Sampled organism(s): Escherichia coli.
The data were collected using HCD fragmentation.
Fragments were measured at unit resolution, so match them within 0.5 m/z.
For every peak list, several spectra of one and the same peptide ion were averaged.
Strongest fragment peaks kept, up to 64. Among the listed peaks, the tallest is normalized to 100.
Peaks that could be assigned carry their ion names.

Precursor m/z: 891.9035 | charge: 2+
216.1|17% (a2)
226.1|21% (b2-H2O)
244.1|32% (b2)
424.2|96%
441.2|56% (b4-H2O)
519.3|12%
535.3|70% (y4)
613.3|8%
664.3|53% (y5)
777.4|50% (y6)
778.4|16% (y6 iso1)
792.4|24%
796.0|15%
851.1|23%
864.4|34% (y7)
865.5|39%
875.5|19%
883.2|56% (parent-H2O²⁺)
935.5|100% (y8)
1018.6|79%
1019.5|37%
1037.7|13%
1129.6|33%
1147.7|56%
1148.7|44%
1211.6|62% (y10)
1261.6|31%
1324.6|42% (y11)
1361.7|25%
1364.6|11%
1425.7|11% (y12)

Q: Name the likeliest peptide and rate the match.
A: QDNTIEM[+15.9949]ASLESC[+57.0215]IR
Posterior probability: 99%
Also possible: none found

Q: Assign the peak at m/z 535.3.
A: The m/z 535.3 peak is y4, meaning the last 4 residues (SCIR), charge 1+.

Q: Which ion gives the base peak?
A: Ion y8 is the peak at m/z 935.5: the last 8 residues (ASLESCIR), charge 1+.

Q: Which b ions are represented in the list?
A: b2.